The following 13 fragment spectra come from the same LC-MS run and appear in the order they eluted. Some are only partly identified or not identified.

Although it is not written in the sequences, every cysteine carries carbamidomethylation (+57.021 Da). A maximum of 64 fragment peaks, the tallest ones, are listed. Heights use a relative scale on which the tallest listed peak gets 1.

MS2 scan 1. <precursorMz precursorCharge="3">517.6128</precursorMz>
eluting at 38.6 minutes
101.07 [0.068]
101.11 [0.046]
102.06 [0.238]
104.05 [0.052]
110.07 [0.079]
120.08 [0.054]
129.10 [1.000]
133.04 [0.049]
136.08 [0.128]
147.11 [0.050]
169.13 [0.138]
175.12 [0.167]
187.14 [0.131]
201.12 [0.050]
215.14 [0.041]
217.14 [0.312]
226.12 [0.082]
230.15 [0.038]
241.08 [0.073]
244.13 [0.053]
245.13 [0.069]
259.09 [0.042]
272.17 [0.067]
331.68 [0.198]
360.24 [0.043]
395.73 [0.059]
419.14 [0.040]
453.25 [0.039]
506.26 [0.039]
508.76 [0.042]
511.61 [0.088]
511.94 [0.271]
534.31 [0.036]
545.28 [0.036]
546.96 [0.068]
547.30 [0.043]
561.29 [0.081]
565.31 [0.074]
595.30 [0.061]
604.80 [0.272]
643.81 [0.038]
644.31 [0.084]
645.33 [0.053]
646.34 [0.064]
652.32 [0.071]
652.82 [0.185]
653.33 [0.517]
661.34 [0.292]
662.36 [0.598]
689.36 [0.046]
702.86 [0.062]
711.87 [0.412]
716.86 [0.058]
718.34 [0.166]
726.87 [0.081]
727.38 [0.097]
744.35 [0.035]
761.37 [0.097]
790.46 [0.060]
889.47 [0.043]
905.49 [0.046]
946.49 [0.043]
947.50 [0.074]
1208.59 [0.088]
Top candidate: KTISSEDKP[Oxidation]FNLR - about even
Identified fragments: 101.11 [a1]; 102.06 [imm E]; 120.08 [imm F]; 175.12 [y1]; 187.14 [int. TI-CO]; 201.12 [int. IS]; 215.14 [int. TI]; 230.15 [b2]; 244.13 [int. DK]; 331.68 [y5²⁺]; 395.73 [y6²⁺]; 453.25 [y7²⁺]; 508.76 [y8-H2O²⁺]; 511.61 [prec-H2O³⁺]; 511.94 [prec-NH3³⁺]; 561.29 [y9²⁺]; 604.80 [y10²⁺]; 646.34 [b6]; 661.34 [y11²⁺]; 662.36 [y5]; 702.86 [y12-H2O²⁺]; 711.87 [y12²⁺]; 744.35 [b7-NH3]; 761.37 [b7]; 790.46 [y6]; 889.47 [b8]; 905.49 [y7]; 1208.59 [y10]

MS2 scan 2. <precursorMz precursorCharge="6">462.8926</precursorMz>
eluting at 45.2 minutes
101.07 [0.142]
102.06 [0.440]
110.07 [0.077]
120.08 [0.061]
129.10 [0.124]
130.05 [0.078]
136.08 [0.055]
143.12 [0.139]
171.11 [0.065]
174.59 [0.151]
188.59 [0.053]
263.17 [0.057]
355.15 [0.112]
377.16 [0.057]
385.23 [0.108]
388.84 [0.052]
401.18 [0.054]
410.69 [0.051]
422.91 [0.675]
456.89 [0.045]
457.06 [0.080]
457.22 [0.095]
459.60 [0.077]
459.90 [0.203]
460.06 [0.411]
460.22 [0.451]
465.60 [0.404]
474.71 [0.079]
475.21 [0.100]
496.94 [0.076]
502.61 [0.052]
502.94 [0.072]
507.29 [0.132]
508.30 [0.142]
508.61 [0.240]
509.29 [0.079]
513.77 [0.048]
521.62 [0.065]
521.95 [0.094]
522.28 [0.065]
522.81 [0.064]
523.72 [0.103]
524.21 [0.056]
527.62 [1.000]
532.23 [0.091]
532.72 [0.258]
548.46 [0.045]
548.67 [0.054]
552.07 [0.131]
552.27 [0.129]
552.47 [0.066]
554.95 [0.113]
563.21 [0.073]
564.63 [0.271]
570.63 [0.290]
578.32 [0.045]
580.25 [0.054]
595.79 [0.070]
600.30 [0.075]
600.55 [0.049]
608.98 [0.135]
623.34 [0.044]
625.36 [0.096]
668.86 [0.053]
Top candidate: QQHGEKE[Dehydrated]EDEGEQPRPFPFPRPR - less likely; or QQHGEKEE[Dehydrated]DEGEQPRPFPFPRPR - less likely; or QQHGEKEED[Dehydrated]EGEQPRPFPFPRPR - less likely
Identified fragments (top candidate): 101.07 [a1]; 102.06 [imm E]; 110.07 [imm H]; 120.08 [imm F]; 188.59 [b3-H2O²⁺]; 263.17 [y4²⁺]; 355.15 [b9³⁺]; 377.16 [b3-NH3]; 385.23 [y6²⁺]; 401.18 [b7-H2O²⁺]; 422.91 [y10³⁺]; 460.06 [prec-NH3⁶⁺]; 460.22 [prec-NH3⁶⁺ iso1]; 465.60 [y11³⁺]; 474.71 [b8²⁺]; 507.29 [y8²⁺]; 508.30 [y4-NH3]; 508.61 [y12³⁺]; 523.72 [b9-NH3²⁺]; 527.62 [y13³⁺]; 532.23 [b9²⁺]; 570.63 [y14³⁺]; 580.25 [b5]; 608.98 [y15³⁺]; 625.36 [y10-NH3²⁺]

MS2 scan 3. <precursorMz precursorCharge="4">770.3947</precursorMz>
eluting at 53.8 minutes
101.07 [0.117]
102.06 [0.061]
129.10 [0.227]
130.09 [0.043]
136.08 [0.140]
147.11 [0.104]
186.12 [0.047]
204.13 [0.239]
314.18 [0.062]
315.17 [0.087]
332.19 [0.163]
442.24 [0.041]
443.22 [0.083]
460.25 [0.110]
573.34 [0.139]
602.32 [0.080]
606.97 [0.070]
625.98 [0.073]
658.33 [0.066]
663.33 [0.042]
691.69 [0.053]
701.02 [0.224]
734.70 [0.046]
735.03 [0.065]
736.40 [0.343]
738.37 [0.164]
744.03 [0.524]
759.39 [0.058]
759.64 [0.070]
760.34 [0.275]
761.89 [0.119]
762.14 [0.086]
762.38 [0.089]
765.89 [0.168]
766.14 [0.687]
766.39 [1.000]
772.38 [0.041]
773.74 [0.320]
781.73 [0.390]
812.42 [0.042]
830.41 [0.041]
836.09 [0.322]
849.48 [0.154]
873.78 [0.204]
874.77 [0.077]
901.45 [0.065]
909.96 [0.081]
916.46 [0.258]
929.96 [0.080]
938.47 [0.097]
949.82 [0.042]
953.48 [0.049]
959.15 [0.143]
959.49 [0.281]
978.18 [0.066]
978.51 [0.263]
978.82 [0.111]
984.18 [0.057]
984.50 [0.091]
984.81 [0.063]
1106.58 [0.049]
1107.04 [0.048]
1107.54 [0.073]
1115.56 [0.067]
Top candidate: CTLNRN[Deamidated]ALRRPSYTNGPQEIYIQQGK - about even; or CTLNRNALRRPSYTN[Deamidated]GPQEIYIQQGK - less likely; or CTLN[Deamidated]RNALRRPSYTNGPQEIYIQQGK - less likely
Identified fragments (top candidate): 101.07 [imm Q]; 102.06 [imm E]; 129.10 [y1-H2O]; 130.09 [y1-NH3]; 136.08 [imm Y]; 147.11 [y1]; 186.12 [y2-H2O]; 204.13 [y2]; 314.18 [y3-H2O]; 315.17 [y3-NH3]; 332.19 [y3]; 442.24 [y4-H2O]; 443.22 [y4-NH3]; 460.25 [y4]; 573.34 [y5]; 602.32 [y10²⁺]; 606.97 [b15³⁺]; 625.98 [b16³⁺]; 658.33 [b17³⁺]; 701.02 [b18³⁺]; 736.40 [y6]; 744.03 [b19³⁺]; 760.34 [b6]; 765.89 [prec-H2O⁴⁺]; 766.14 [prec-NH3⁴⁺]; 766.39 [prec-NH3⁴⁺ iso1]; 773.74 [y20³⁺]; 781.73 [b20³⁺]; 836.09 [b21³⁺]; 849.48 [y7]; 873.78 [b22³⁺]; 901.45 [b15-NH3²⁺]; 909.96 [b15²⁺]; 916.46 [b23³⁺]; 929.96 [b16-NH3²⁺]; 938.47 [b16²⁺]; 959.15 [b24³⁺]; 959.49 [b24³⁺ iso1]; 1106.58 [y9]; 1107.04 [b19-NH3²⁺]; 1107.54 [b19-NH3²⁺ iso1]

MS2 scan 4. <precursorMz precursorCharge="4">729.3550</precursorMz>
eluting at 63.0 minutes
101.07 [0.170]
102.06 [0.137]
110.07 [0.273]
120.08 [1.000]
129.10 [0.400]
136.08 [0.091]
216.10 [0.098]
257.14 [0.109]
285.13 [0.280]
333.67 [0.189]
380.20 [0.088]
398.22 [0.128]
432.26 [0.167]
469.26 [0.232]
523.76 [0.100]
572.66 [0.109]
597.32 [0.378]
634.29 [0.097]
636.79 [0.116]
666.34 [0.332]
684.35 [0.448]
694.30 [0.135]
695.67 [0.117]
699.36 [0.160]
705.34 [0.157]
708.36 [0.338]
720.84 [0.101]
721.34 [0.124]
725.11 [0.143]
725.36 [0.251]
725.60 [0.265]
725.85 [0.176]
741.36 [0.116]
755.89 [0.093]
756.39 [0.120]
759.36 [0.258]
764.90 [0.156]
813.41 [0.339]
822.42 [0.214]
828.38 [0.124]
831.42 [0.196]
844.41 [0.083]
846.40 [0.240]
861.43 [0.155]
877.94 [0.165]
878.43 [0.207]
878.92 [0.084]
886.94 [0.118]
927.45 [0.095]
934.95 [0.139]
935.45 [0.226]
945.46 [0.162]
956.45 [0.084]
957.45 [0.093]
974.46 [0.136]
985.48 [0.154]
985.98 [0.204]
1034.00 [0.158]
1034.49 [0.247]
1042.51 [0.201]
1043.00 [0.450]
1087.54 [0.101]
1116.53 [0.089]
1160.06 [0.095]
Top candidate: unassigned

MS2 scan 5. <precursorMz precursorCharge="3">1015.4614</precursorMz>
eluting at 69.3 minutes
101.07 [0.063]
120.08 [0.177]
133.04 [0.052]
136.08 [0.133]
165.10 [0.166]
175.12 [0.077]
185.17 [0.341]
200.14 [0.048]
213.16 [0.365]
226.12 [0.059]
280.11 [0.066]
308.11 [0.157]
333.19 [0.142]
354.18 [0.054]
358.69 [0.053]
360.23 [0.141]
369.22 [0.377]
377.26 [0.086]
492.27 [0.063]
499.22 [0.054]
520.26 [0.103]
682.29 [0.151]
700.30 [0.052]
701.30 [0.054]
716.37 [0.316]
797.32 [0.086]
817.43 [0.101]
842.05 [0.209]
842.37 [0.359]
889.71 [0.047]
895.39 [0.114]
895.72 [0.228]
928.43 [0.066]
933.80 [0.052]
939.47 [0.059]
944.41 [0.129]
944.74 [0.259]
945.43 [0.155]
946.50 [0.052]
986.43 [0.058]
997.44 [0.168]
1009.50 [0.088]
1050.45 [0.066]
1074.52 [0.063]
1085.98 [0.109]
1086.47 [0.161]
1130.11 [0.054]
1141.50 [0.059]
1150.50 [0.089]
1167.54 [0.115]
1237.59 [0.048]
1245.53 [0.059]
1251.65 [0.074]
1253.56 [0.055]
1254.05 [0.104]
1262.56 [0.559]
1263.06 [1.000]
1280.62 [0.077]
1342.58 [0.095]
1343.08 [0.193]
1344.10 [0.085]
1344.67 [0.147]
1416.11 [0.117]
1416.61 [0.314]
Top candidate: no peptide assigned

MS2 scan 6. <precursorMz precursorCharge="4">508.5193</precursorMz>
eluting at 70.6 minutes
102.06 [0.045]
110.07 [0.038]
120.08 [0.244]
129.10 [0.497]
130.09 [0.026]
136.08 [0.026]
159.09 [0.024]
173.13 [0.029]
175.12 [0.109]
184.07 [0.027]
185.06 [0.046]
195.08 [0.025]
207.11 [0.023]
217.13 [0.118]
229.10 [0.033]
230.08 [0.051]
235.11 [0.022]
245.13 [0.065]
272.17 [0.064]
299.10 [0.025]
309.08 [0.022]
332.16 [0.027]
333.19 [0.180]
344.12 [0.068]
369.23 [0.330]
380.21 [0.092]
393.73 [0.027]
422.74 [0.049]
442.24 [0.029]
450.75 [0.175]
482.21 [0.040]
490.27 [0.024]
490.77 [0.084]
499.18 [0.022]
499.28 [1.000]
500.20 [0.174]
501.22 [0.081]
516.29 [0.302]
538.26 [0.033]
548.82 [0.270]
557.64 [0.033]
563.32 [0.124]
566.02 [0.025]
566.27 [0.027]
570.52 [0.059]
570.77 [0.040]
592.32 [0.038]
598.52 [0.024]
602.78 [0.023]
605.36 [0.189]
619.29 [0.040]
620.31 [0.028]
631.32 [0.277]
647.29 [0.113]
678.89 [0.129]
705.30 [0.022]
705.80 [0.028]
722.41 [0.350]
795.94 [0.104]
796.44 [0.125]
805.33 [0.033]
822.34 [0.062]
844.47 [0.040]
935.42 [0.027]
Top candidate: NN[Deamidated]NPFSFLVPPKESQRR - about even; or N[Deamidated]NNPFSFLVPPKESQRR - about even
Identified fragments (top candidate): 102.06 [imm E]; 120.08 [imm F]; 175.12 [y1]; 207.11 [int. FS-CO]; 217.13 [int. PF-CO]; 230.08 [b2]; 235.11 [int. FS]; 245.13 [int. PF]; 332.16 [int. PFS]; 333.19 [y8³⁺]; 344.12 [b3]; 422.74 [y14⁴⁺]; 442.24 [y7-NH3²⁺]; 450.75 [y7²⁺]; 490.27 [y8-H2O²⁺]; 490.77 [y8-NH3²⁺]; 499.28 [y8²⁺]; 548.82 [y9²⁺]; 563.32 [y14³⁺]; 592.32 [int. PFSFL]; 605.36 [y10²⁺]; 678.89 [y11²⁺]; 722.41 [y12²⁺]; 795.94 [y13²⁺]; 796.44 [y13²⁺ iso1]; 822.34 [b7]; 844.47 [y14²⁺]; 935.42 [b8]

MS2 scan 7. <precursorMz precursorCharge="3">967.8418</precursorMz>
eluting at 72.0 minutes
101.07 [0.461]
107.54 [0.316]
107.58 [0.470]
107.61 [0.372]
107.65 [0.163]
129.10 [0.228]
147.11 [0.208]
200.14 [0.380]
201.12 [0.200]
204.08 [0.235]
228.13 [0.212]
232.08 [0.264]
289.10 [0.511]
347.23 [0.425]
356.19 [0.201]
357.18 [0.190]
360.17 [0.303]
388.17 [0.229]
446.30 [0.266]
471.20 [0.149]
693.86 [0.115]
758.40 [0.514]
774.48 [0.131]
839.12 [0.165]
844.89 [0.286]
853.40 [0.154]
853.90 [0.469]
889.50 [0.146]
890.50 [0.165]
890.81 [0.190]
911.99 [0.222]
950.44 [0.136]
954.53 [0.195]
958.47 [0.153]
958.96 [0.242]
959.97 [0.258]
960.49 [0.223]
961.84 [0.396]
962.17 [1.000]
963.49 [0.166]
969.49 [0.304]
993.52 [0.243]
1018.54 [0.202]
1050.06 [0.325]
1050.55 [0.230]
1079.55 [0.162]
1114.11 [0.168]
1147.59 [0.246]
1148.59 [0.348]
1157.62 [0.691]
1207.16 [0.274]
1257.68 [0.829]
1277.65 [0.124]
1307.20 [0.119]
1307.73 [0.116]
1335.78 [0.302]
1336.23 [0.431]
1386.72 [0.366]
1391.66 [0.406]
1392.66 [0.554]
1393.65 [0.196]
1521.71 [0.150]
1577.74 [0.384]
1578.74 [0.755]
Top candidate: CAGVTVSKLTLNRN[Deamidated]GLHLPSYSPYPR - highly likely
PTMs: deamidation on N14
Formula: C128H205N37O38S
Calculated monoisotopic mass: 2900.4967 Da
Precursor error: +2.4 ppm
Backbone bonds with an ion: 10 of 25
Identified fragments: 204.08 [a2]; 228.13 [int. AGV]; 232.08 [b2]; 289.10 [b3]; 360.17 [a4]; 388.17 [b4]; 471.20 [b5-H2O]; 693.86 [y12²⁺]; 758.40 [b14²⁺]; 911.99 [b17²⁺]; 961.84 [prec-H2O³⁺]; 962.17 [prec-NH3³⁺]; 993.52 [y17²⁺]; 1050.06 [y18²⁺]; 1079.55 [y9]; 1114.11 [y19²⁺]; 1157.62 [y20²⁺]; 1207.16 [y21²⁺]; 1257.68 [y22²⁺]; 1307.20 [y23²⁺]; 1386.72 [y12]

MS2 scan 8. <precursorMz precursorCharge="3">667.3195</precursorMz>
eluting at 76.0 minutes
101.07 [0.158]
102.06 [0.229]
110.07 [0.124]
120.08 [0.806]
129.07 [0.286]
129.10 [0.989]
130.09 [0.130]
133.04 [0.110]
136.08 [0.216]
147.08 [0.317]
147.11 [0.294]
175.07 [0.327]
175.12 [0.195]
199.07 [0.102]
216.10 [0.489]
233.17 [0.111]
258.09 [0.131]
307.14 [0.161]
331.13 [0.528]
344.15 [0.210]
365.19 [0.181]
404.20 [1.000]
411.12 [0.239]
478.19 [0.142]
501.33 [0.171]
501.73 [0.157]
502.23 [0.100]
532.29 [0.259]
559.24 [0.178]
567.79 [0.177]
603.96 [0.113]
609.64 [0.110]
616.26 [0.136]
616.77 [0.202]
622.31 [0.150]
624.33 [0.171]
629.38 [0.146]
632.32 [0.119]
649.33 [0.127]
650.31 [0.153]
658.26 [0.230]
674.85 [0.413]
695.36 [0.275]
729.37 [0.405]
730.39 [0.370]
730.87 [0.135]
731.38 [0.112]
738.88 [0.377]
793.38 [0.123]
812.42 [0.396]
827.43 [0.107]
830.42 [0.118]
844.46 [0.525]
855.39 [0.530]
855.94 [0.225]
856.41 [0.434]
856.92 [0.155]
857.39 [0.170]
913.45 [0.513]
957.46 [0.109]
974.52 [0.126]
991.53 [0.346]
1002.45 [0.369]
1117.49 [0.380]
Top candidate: SSN[Deamidated]SFQTLFENQN[Deamidated]GRIR - highly likely; or SSN[Deamidated]SFQTLFEN[Deamidated]QNGRIR - less likely
PTMs: deamidation on N3 and deamidation on N13
Formula: C84H130N26O31
Calculated monoisotopic mass: 1998.9395 Da
Precursor error: -1.4 ppm
Backbone bonds with an ion: 9 of 16
Identified fragments (top candidate): 101.07 [imm Q]; 102.06 [imm E]; 120.08 [imm F]; 147.08 [a2]; 175.07 [b2]; 175.12 [y1]; 478.19 [int. N[Deamidated]SFQ]; 501.33 [y4]; 567.79 [y9²⁺]; 624.33 [y10²⁺]; 674.85 [y11²⁺]; 738.88 [y12²⁺]; 812.42 [y13²⁺]; 855.94 [y14²⁺]; 913.45 [y15²⁺]

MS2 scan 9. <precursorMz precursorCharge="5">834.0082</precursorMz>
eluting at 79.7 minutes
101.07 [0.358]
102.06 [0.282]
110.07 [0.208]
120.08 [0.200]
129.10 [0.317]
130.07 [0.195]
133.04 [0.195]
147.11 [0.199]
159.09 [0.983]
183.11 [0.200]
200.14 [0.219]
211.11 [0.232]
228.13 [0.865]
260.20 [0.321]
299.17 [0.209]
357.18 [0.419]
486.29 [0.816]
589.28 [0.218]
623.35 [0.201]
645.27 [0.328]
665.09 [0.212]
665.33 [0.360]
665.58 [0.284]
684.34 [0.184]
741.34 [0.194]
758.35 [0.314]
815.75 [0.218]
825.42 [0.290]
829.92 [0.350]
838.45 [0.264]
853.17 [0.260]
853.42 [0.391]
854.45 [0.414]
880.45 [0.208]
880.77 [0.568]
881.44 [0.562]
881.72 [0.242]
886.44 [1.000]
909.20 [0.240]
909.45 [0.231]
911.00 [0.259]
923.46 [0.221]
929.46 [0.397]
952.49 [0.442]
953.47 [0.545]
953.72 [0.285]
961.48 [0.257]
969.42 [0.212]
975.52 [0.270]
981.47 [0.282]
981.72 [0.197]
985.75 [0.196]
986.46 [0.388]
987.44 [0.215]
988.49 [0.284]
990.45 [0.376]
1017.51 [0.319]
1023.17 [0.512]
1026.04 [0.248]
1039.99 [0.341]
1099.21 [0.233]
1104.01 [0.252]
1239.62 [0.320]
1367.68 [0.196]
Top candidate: LNECQLNNLN[Ammonia-loss]ALEPDHRVESEGGLIQTWNSQHPELK - less likely; or LNECQLN[Ammonia-loss]NLNALEPDHRVESEGGLIQTWNSQHPELK - less likely; or LNECQLNN[Ammonia-loss]LNALEPDHRVESEGGLIQTWNSQHPELK - less likely
Identified fragments (top candidate): 101.07 [imm Q]; 102.06 [imm E]; 110.07 [imm H]; 129.10 [y1-H2O]; 133.04 [imm C(cam)]; 147.11 [y1]; 159.09 [imm W]; 200.14 [a2]; 211.11 [b2-NH3]; 228.13 [b2]; 260.20 [y2]; 357.18 [b3]; 486.29 [y4]; 623.35 [y5]; 645.27 [b5]; 684.34 [y11²⁺]; 741.34 [b6-NH3]; 758.35 [b6]; 815.75 [y21³⁺]; 838.45 [y7]; 854.45 [y15²⁺]; 886.44 [y23³⁺]; 929.46 [y24³⁺]; 952.49 [y8]; 953.47 [y17-H2O²⁺]; 969.42 [b8-NH3]; 1023.17 [y27³⁺]; 1239.62 [y10]; 1367.68 [y11]

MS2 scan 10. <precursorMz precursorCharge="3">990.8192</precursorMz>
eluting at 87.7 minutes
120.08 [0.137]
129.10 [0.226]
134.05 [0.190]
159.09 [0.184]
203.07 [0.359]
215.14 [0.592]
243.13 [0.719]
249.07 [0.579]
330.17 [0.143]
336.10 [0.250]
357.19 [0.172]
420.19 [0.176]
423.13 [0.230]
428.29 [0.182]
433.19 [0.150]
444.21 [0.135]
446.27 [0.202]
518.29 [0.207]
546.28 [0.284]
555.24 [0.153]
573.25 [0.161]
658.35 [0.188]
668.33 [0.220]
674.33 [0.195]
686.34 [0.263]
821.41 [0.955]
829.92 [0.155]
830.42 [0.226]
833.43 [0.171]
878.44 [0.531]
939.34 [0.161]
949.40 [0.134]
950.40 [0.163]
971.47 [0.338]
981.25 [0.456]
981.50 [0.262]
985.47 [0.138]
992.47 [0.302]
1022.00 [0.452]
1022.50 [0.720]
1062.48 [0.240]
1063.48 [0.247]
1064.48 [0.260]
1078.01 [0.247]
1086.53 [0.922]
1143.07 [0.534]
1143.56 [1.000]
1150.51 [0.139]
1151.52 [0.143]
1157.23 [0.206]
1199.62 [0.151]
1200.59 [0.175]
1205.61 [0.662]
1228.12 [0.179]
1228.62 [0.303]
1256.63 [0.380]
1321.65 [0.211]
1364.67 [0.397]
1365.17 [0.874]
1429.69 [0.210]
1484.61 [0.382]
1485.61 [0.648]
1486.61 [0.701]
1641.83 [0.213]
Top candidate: IESEGGLIETWNPN[Ammonia-loss]NKPFQCAGVALSR - less likely; or IESEGGLIETWNPNN[Ammonia-loss]KPFQCAGVALSR - less likely
Identified fragments (top candidate): 120.08 [imm F]; 159.09 [imm W]; 215.14 [a2]; 243.13 [b2]; 330.17 [b3]; 446.27 [y4]; 546.28 [y10-NH3²⁺]; 555.24 [b6-H2O]; 573.25 [b6]; 658.35 [y12-H2O²⁺]; 668.33 [b7-H2O]; 686.34 [b7]; 821.41 [y15²⁺]; 833.43 [y8]; 878.44 [y16²⁺]; 971.47 [y17²⁺]; 1022.00 [y18²⁺]; 1022.50 [y18²⁺ iso1]; 1078.01 [y19-NH3²⁺]; 1086.53 [y19²⁺]; 1143.07 [y20²⁺]; 1143.56 [y20²⁺ iso1]; 1199.62 [y21²⁺]; 1205.61 [y11]; 1228.12 [y22²⁺]; 1228.62 [y22²⁺ iso1]; 1256.63 [y23²⁺]; 1364.67 [y25²⁺]; 1365.17 [y25²⁺ iso1]; 1641.83 [y15]

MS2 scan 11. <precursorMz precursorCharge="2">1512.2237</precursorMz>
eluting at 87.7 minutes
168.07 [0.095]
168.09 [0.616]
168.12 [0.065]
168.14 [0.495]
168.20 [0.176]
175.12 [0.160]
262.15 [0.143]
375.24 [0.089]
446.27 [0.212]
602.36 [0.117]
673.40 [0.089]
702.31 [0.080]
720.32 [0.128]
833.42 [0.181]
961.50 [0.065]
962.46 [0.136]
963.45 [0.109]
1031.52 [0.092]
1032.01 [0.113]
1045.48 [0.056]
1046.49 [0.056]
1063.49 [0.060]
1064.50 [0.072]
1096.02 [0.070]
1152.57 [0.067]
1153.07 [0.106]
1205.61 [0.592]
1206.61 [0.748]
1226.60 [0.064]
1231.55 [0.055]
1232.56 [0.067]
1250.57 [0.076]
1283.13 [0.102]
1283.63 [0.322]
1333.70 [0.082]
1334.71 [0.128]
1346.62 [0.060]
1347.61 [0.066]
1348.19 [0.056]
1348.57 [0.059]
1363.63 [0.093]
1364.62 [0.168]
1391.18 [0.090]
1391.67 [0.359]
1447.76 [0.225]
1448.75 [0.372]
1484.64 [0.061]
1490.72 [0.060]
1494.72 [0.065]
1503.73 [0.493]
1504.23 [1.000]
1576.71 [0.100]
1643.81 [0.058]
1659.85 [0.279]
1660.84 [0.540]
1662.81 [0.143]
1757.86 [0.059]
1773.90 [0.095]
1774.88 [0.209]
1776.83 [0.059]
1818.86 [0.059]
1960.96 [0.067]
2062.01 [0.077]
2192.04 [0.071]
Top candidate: IESEGGFIETWNPN[Deamidated]N[Deamidated]KPFQCAGVALSR - more likely than not; or IESEGGFIETWN[Deamidated]PN[Deamidated]NKPFQCAGVALSR - less likely
Identified fragments (top candidate): 175.12 [y1]; 262.15 [y2]; 375.24 [y3]; 446.27 [y4]; 602.36 [y6]; 673.40 [y7]; 702.31 [b7-H2O]; 720.32 [b7]; 833.42 [b8]; 961.50 [y9]; 962.46 [b9]; 1031.52 [y18²⁺]; 1045.48 [b10-H2O]; 1046.49 [b10-H2O iso1]; 1063.49 [b10]; 1064.50 [b10 iso1]; 1096.02 [y19²⁺]; 1152.57 [y20²⁺]; 1153.07 [y20²⁺ iso1]; 1205.61 [y11]; 1206.61 [y11 iso1]; 1231.55 [b11-H2O]; 1232.56 [b11-H2O iso1]; 1283.13 [y23²⁺]; 1333.70 [y12]; 1334.71 [y12 iso1]; 1346.62 [b12-NH3]; 1347.61 [y24²⁺]; 1363.63 [b12]; 1391.18 [y25²⁺]; 1448.75 [y13]; 1503.73 [prec-NH3²⁺]; 1504.23 [prec-NH3²⁺ iso1]; 1643.81 [y15-NH3]; 1660.84 [y15]; 1757.86 [y16-NH3]; 1774.88 [y16]; 1818.86 [b16]; 1960.96 [y17]; 2062.01 [y18]

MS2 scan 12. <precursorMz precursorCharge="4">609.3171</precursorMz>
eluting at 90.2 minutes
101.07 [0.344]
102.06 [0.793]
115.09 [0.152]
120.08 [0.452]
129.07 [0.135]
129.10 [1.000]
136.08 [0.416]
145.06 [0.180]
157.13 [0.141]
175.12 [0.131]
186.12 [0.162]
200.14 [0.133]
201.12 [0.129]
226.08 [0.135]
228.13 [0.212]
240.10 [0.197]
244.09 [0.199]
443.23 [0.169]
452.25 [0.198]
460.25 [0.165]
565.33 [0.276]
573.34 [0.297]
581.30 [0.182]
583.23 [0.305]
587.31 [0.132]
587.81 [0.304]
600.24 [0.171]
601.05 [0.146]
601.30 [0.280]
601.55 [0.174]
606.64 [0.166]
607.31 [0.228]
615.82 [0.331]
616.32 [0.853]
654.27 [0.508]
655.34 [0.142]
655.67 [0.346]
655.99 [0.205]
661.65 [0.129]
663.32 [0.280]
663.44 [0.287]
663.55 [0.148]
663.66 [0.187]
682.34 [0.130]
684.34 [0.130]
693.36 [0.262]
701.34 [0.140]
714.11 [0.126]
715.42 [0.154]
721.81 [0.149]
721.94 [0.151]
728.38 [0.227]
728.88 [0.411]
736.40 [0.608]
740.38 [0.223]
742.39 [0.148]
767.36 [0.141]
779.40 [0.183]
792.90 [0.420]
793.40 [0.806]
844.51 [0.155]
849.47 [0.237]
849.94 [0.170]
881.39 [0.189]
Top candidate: NALRRPSYTN[Deamidated]GPQEIYIQQGK - more likely than not; or N[Deamidated]ALRRPSYTNGPQEIYIQQGK - less likely; or NALRRPSYTNGPQ[Deamidated]EIYIQQGK - less likely
Identified fragments (top candidate): 101.07 [imm Q]; 102.06 [imm E]; 129.10 [y1-H2O]; 136.08 [imm Y]; 186.12 [y2-H2O]; 443.23 [y4-NH3]; 460.25 [y4]; 573.34 [y5]; 587.81 [b10²⁺]; 607.31 [b11-H2O²⁺]; 616.32 [b11²⁺]; 728.88 [b13²⁺]; 736.40 [y6]; 793.40 [b14²⁺]; 849.47 [y7]; 849.94 [b15²⁺]

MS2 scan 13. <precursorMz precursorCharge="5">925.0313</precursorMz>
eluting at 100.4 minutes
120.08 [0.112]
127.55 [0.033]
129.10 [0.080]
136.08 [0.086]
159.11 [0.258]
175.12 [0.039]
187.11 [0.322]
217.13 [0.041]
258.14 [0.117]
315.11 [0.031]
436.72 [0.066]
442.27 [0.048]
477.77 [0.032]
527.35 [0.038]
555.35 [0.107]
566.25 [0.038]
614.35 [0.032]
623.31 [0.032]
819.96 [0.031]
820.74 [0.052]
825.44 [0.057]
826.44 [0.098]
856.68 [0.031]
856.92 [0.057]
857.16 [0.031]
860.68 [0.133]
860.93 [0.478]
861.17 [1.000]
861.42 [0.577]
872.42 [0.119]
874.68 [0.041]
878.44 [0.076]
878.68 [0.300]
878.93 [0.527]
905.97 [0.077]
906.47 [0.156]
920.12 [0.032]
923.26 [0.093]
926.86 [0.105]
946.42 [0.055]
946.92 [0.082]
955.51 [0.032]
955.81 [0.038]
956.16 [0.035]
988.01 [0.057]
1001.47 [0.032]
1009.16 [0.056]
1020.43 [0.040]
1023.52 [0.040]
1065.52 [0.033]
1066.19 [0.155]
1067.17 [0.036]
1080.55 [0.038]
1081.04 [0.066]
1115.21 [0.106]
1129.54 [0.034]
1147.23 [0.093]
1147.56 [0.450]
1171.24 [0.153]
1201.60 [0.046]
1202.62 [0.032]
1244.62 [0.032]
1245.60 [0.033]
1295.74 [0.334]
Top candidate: RPSYTN[Deamidated]GPQEIYIQQGN[Deamidated]GIFGM[Oxidation]IFPGCPSTYQEPQESQQR - less likely; or RPSYTN[Deamidated]GPQEIYIQQGNGIFGM[Oxidation]IFPGCPSTYQEPQESQQR picked at isotope +1 - less likely; or RPSYTNGPQEIYIQQGN[Deamidated]GIFGM[Oxidation]IFPGCPSTYQEPQESQQR picked at isotope +1 - less likely
Identified fragments (top candidate): 120.08 [imm F]; 136.08 [imm Y]; 175.12 [y1]; 436.72 [y7²⁺]; 566.25 [b10²⁺]; 872.42 [y7]; 946.42 [y16²⁺]; 946.92 [y16²⁺ iso1]; 1001.47 [y8]; 1129.54 [y9]

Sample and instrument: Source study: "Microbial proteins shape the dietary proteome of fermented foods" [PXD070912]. Sample conditions: material: tempeh; extract: SDS lysate, S-Trap tryptic peptides. Cleavage enzyme: trypsin. Instrument and fragmentation method: Orbitrap Exploris 480, HCD.